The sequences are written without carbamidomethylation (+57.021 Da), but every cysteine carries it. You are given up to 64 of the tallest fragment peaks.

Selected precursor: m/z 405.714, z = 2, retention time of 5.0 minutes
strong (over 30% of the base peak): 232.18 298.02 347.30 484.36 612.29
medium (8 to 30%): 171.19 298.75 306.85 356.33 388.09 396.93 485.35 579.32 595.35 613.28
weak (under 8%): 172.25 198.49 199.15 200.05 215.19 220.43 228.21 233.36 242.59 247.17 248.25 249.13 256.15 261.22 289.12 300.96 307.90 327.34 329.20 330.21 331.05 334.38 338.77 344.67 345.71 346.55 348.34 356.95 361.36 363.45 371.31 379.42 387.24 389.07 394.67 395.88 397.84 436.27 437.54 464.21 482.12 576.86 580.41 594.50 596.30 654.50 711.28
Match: VVQHN(+0.98)GR, 0.99
Calculated mass: 809.4144 Da
Intensity explained: 61%
Bond coverage: 5 of 6
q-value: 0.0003
Precursor neutral mass: 809.413 Da
Peak identities: a2 = 171.19, b2 = 199.15, y2 = 232.18, y5^2+ = 306.85, b3 = 327.34, y3-H2O = 329.20, y3 = 347.30, y6^2+ = 356.33, precursor-H2O^2+ = 396.93, a4 = 436.27, b4 = 464.21, y4 = 484.36, y4 isotope = 485.35, b5 = 579.32, b5 isotope = 580.41, y5-NH3 = 595.35, y5-NH3 isotope = 596.30, y5 = 612.29, y5 isotope = 613.28, y6 = 711.28

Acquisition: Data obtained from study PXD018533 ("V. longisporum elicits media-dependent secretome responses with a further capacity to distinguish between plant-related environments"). This one is from Verticillium longisporum. Protease for the digest: trypsin. Instrument: LTQ Orbitrap Velos (fragmentation by CID). Fragment tolerance: 0.5 m/z.